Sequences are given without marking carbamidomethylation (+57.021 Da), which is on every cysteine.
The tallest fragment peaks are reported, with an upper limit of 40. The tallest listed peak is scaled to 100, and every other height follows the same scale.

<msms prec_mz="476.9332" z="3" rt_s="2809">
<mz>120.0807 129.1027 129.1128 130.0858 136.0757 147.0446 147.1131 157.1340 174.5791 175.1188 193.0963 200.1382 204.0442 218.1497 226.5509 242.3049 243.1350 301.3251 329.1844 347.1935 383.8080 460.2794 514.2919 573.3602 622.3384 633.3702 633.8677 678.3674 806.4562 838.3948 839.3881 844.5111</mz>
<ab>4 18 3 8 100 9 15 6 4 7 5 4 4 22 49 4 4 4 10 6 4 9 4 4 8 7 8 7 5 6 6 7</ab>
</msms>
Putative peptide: YGLNHTVALIEAK 99%
Error: +0.4 ppm; Matched intensity: 63%; Bond coverage: 7 of 12; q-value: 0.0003; Measured neutral mass: 1427.778 Da; Order not shown by the fragments: G2-H5, T6-A8
Fragment matches: y(1)-H2O (129.10) | y(1)-NH3 (130.09) | imm(Y) (136.08) | y(1) (147.11) | a(2) (193.10) | y(2)-H2O (200.14) | y(2) (218.15) | internal-IE (243.14) | y(3)-H2O (329.18) | y(3) (347.19) | y(4) (460.28) | y(5) (573.36) | y(12)++ (633.37) | y(12)++ 13C (633.87) | y(8) (844.51)

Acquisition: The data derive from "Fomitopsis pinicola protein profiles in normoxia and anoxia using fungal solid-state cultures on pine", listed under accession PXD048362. Sample organism: Fomitopsis pinicola. Cleavage enzyme: trypsin. Instrument used: Orbitrap Exploris 480.